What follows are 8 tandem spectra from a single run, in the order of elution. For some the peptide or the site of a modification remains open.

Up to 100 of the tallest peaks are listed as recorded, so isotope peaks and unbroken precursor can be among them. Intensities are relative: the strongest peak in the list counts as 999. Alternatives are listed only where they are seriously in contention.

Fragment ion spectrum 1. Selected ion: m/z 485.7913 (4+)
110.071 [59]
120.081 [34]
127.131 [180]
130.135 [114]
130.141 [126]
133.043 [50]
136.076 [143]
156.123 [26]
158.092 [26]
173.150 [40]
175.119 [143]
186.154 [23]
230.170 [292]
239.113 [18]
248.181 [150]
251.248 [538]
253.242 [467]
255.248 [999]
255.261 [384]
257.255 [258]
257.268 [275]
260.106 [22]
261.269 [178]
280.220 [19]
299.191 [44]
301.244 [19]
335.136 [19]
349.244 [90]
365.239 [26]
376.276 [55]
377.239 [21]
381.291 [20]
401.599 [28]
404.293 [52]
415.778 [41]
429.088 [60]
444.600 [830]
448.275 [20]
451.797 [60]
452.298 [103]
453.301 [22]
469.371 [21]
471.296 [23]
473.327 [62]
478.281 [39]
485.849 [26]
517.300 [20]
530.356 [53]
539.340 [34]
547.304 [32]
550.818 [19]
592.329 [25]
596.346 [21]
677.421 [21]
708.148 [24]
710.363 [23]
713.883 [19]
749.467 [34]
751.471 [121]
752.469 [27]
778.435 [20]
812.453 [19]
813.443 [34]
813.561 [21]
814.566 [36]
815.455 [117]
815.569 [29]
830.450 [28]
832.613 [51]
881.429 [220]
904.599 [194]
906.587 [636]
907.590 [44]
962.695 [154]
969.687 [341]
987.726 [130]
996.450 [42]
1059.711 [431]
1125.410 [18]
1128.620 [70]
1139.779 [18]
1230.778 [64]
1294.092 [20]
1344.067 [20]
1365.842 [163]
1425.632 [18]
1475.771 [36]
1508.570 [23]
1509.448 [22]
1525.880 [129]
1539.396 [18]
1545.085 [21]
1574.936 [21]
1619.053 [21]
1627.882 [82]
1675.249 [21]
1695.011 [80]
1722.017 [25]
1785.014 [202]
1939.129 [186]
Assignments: y1 +R (175.119), y4 +C[+57.0215]VL (547.304), y5 +Y (710.363), y7 +GN (881.429), y8 +N[+0.9840] (996.450), b3 +[+229.1629]-K[+229.1629]K[+229.1629]N[+0.9840] (1059.711), b3^2 (530.356), b5 +GN (1230.778), y1-17 (158.092), imm C(cam) (133.043), imm Y (136.076), tag ion (230.170), tag reporter (127.131), tag reporter (130.135), tag reporter (130.141)
Ranking:
#1 [+229.1629]-K[+229.1629]K[+229.1629]N[+0.9840]GNYC[+57.0215]VLR - tentative

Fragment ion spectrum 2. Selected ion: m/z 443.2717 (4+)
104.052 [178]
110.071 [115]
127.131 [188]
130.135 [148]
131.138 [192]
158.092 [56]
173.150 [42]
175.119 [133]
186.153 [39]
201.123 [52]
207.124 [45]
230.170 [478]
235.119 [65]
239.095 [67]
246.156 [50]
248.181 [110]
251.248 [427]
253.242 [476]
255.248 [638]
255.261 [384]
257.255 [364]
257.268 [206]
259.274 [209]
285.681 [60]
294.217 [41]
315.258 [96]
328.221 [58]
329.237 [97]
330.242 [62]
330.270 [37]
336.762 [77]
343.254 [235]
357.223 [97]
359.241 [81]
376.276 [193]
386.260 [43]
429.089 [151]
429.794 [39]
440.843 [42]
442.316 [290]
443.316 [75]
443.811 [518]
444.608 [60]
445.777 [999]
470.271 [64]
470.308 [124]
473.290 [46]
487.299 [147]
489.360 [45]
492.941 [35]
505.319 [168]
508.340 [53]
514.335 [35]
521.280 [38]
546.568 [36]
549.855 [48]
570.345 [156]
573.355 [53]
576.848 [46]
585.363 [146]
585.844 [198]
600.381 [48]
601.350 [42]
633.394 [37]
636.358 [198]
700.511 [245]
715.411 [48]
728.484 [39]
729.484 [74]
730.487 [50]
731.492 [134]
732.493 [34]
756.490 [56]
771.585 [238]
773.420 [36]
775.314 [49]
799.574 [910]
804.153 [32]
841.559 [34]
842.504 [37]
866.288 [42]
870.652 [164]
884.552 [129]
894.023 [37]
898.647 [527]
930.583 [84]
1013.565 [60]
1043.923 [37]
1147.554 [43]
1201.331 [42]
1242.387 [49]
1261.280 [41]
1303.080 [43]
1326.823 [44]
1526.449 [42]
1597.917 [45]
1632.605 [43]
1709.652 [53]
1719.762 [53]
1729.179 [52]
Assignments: y1 +R (175.119), y2 +A (246.156), y3 +L (359.241), y4 +Q (487.299), y5 +I (600.381), y6 +D (715.411), y8^2 +PK[+229.1629] (585.363), b3 +RVT (357.223), b4 +I (470.308), b5 +M (601.350), b8^2 +PK[+229.1629]D (585.844), y1-17 (158.092), y4-17 (470.271), b8-18^2 (576.848), a4 (442.316), a5 (573.355), imm M (104.052), tag ion (230.170), tag reporter (127.131), tag reporter (130.135), tag reporter (131.138), a4 iso1 (443.316)
Ranking:
#1 RVTIMPK[+229.1629]DIQLAR - fairly confident
PTMs: a TMT 6/10/11-plex tag on K7; Chemical formula: C75[13C]4H141N22[15N]O20S; Intensity explained: 21%; Bond coverage: 9 of 12

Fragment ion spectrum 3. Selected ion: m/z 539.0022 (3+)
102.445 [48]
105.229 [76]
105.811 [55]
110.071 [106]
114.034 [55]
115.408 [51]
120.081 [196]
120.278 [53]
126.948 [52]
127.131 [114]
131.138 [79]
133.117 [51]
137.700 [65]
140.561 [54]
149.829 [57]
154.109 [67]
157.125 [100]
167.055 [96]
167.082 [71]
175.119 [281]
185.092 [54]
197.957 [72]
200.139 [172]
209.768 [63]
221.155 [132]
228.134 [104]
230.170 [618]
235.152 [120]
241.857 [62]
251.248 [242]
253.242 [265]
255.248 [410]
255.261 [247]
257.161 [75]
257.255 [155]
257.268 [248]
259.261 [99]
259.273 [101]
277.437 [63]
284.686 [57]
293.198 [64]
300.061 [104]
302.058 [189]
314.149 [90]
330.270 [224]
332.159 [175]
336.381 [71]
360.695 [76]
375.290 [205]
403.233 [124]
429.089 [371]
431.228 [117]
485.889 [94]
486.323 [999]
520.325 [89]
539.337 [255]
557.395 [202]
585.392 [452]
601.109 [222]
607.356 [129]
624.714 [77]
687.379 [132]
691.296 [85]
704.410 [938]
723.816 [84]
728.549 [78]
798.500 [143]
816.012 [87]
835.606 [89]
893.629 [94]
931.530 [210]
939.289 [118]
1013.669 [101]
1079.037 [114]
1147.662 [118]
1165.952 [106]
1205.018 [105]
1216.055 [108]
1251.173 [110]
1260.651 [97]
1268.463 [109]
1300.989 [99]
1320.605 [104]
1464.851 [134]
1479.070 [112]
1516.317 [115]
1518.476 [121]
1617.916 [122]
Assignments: y1 +R (175.119), y4 +FVV (520.325), y5 +S (607.356), y6 +P (704.410), y8 +NI (931.530), b2 +K[+229.1629]Q (486.323), b3 +V (585.392), b3^2 (293.198), b5 +VN (798.500), y2-17 (257.161), y6-17 (687.379), b2-17^2 (235.152), b3-17^2 (284.686), a1 (330.270), a3 (557.395), int PSF-18 (314.149), int PSF (332.159), int PSFV (431.228), imm F (120.081), tag ion (230.170), tag reporter (127.131), tag reporter (131.138)
Ranking:
#1 K[+229.1629]QVVNIPSFVVR - confident
PTMs: a TMT 6/10/11-plex tag on K1; Chemical formula: C72[13C]4H128N19[15N]O18; Intensity explained: 42%; Bond coverage: 8 of 11

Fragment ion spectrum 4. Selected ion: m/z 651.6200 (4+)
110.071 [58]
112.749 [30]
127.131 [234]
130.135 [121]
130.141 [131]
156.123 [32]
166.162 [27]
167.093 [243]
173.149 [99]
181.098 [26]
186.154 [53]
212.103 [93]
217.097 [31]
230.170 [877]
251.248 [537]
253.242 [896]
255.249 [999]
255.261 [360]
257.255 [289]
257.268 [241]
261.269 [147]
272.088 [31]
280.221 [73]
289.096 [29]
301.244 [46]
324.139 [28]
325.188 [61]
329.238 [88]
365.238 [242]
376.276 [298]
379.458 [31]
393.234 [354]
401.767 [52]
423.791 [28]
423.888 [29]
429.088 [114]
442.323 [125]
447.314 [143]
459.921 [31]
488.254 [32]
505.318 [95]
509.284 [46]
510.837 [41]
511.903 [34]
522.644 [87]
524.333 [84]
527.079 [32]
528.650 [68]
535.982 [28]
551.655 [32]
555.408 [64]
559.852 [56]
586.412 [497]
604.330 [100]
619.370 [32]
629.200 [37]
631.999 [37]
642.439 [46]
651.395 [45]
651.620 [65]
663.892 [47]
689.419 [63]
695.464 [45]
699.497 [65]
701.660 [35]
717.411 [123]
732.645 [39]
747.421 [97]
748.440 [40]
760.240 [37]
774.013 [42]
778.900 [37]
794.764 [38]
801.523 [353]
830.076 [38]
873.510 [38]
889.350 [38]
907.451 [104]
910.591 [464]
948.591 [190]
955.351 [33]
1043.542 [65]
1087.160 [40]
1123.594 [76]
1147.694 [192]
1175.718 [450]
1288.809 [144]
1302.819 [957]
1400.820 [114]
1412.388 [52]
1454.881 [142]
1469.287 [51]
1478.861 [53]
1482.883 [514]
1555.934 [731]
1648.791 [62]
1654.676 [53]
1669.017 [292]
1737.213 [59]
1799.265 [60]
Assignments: y1 +K[+229.1629] (376.276), y2 +A (447.314), y6 (747.421), y7 +C[+57.0215] (907.451), y13^2 (778.900), b3 +[+229.1629]-K[+229.1629]VD (801.523), b4 +F (948.591), b5^2 +V (524.333), b6^2 +A (559.852), b7 +G (1175.718), b8 +L (1288.809), b9 +H[+57.0215] (1482.883), b10^3 +T (528.650), a9 (1454.881), parent^4 (651.620), imm H (110.071), tag ion (230.170), tag reporter (127.131), tag reporter (130.135), tag reporter (130.141)
Ranking:
#1 [+229.1629]-K[+229.1629]VDFVAGLH[+57.0215]TIC[+57.0215]GAGDAK[+229.1629] - leaning
#2 [+229.1629]-VK[+229.1629]DFVAGLH[+57.0215]TIC[+57.0215]GAGDAK[+229.1629] - doubtful

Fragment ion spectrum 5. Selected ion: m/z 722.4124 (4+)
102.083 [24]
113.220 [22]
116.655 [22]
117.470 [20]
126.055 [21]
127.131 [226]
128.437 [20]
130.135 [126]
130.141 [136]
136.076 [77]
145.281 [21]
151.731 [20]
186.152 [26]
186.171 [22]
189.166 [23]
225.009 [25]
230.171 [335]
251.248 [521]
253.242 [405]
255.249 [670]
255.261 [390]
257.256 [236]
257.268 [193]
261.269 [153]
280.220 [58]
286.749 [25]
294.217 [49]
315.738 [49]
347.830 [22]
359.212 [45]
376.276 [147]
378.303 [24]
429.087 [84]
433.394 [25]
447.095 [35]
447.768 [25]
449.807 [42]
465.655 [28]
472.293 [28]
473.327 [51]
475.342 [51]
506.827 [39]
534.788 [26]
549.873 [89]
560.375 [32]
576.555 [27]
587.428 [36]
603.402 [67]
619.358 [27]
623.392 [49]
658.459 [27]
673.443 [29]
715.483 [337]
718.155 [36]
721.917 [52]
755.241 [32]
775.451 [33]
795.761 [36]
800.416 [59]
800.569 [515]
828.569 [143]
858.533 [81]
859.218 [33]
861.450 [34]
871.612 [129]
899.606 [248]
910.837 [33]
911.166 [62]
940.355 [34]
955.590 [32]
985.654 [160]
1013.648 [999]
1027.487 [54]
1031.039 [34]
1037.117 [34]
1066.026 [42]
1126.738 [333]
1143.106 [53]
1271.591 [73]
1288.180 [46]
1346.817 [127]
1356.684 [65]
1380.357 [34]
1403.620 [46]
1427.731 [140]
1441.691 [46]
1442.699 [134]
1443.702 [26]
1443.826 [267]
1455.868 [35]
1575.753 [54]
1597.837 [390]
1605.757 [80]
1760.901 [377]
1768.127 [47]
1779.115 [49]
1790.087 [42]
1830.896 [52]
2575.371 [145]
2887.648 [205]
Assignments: y1 +K[+229.1629] (376.276), y2 +V (475.342), y3 +Q (603.402), y11 (1356.684), y12 +A (1427.731), y14 +GI (1597.837), y15 +Y (1760.901), b1 +[+229.1629]-K[+229.1629] (587.428), b1^2 (294.217), b2 +A (658.459), b3 +G (715.483), b4 +I (828.569), b5 +A (899.606), b6 +N (1013.648), b7 +L (1126.738), b9 +YG (1346.817), a4 (800.569), a5 (871.612), a6 (985.654), parent-17^4 (718.155), imm Y (136.076), tag ion (230.171), tag reporter (127.131), tag reporter (130.135), tag reporter (130.141)
Ranking:
#1 [+229.1629]-K[+229.1629]AGIANLYGIAGSTNVTGDQVK[+229.1629] with a sodium ion in place of a proton (+21.982 Da); the site is not settled - fairly confident

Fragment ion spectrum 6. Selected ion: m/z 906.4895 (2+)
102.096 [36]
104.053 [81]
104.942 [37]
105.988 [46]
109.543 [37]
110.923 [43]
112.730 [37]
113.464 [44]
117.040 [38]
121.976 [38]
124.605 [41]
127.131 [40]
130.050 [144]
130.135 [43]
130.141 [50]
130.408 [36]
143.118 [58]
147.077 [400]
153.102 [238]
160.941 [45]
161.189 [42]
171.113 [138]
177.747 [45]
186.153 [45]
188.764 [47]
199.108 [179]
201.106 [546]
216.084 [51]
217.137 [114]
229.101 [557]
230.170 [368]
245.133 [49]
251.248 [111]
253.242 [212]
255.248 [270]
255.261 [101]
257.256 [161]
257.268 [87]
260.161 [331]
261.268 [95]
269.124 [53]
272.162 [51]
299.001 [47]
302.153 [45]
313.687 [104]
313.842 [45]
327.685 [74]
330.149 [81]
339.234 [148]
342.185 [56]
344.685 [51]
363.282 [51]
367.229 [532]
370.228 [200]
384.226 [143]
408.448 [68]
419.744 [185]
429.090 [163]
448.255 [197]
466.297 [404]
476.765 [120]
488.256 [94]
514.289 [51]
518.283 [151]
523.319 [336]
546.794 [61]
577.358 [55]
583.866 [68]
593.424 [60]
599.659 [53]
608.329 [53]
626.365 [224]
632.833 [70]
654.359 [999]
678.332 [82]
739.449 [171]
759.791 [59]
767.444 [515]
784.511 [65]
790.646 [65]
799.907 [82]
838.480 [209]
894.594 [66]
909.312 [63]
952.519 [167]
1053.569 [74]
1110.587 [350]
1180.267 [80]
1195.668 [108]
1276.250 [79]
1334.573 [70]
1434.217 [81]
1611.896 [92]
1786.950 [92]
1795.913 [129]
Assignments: y1 +Q (147.077), y2 +L (260.161), y4 +PM (488.256), b1 +[+229.1629]-H (367.229), b2 +V (466.297), b3 +G (523.319), b4 +M (654.359), b5 +I (767.444), b6 +A (838.480), b8 +GG (952.519), b8^2 (476.765), b9 +T (1053.569), b10 +G (1110.587), b9-18^2 (518.283), b10-18^2 (546.794), a1 (339.234), a4 (626.365), a5 (739.449), int TGI (272.162), int GMI (302.153), int TPM (330.149), int PML (342.185), imm M (104.053), tag ion (230.170), tag reporter (127.131), tag reporter (130.135), tag reporter (130.141)
Ranking:
#1 [+229.1629]-HVGMIAGGTGITPMLQ - confident
PTMs: a TMT 6/10/11-plex tag on the N-terminus; Chemical formula: C76[13C]4H135N20[15N]O22S2; Intensity explained: 47%; Bond coverage: 12 of 15; Specificity: one end was not made by the enzyme

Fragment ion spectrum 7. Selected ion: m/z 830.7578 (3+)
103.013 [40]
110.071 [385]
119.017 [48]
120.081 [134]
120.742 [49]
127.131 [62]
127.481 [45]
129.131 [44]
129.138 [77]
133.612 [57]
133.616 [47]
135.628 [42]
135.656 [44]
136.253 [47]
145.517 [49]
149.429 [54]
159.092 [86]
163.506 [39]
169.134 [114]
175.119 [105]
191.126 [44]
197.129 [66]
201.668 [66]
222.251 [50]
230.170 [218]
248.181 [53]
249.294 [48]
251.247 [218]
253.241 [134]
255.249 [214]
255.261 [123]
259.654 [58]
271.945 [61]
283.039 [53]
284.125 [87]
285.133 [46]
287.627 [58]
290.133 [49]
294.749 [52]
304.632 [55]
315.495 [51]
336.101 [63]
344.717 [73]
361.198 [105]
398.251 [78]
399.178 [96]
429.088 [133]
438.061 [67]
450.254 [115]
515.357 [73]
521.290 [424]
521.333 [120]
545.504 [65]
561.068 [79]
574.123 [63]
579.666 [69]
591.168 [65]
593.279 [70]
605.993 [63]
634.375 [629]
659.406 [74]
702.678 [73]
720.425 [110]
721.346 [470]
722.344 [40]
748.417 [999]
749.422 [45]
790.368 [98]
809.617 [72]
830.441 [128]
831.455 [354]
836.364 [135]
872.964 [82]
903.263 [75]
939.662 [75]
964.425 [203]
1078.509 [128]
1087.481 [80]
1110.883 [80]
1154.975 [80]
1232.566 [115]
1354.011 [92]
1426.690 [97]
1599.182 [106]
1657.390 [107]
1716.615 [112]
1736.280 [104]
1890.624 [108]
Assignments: y1 +R (175.119), y2 +W (361.198), y4 +TM (593.279), y6 +GA (721.346), y7 +N[+0.9840] (836.364), y8 +Q (964.425), b2 +[+229.1629]-GY (450.254), b3 +A (521.290), b4 +L (634.375), b5 +N (748.417), a5 (720.425), int PV-28 (169.134), int PV (197.129), int FH (285.133), int NFH (399.178), imm H (110.071), imm F (120.081), imm W (159.092), tag ion (230.170), tag reporter (127.131), tag reporter (129.131), tag reporter (129.138), y6 iso1 (722.344), b5 iso1 (749.422)
Ranking:
#1 [+229.1629]-GYALNPVANFHLQN[+0.9840]GATMWR - leaning

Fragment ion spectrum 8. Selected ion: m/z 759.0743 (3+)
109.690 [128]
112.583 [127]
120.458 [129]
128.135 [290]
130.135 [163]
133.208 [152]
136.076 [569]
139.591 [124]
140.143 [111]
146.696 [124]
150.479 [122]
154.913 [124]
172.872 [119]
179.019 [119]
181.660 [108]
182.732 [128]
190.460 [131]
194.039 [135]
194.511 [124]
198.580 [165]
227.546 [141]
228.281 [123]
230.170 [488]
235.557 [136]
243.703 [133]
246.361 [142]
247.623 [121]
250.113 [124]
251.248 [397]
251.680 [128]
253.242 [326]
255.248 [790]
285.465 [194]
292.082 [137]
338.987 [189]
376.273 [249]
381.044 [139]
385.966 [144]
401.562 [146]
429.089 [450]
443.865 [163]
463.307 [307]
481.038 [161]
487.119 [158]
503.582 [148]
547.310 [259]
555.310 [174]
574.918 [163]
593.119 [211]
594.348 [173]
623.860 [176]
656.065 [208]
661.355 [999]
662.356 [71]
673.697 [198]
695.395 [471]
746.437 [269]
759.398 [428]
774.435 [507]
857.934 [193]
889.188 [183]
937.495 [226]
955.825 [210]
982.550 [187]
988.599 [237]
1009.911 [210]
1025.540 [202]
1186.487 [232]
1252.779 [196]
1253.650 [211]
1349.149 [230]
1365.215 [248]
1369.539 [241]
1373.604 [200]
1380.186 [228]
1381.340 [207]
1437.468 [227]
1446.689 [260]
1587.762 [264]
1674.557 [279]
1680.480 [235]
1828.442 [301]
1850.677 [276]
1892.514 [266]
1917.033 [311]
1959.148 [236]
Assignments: y1 +K[+229.1629] (376.273), y2 +S (463.307), y3 +M (594.348), y4 +T (695.395), b3 +[+229.1629]-VMS (547.310), b4 +N (661.355), b5 +L (774.435), b6 +Y (937.495), a5 (746.437), imm Y (136.076), tag ion (230.170), tag reporter (128.135), tag reporter (130.135), b4 iso1 (662.356)
Ranking:
#1 [+229.1629]-VMSNLYSLDAGSLTMSK[+229.1629] - confident
PTMs: a TMT 6/10/11-plex tag on the N-terminus and a TMT 6/10/11-plex tag on K17; Chemical formula: C93[13C]8H169N21[15N]2O31S2; Intensity explained: 26%; Bond coverage: 8 of 16; Specificity: one end was not made by the enzyme

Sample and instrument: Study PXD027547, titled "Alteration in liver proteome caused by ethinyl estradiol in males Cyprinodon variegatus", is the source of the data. organism=Cyprinodon variegatus. Experimental condition: run type: fraction series; material: liver; sex: male; TMT mix: 5 ethinyl estradiol 100 ng/L pools and 5 solvent control (DMSO) pools; time: 7 days exposure. Digestion of the proteins employed trypsin. The peptides were measured on LTQ Orbitrap Elite.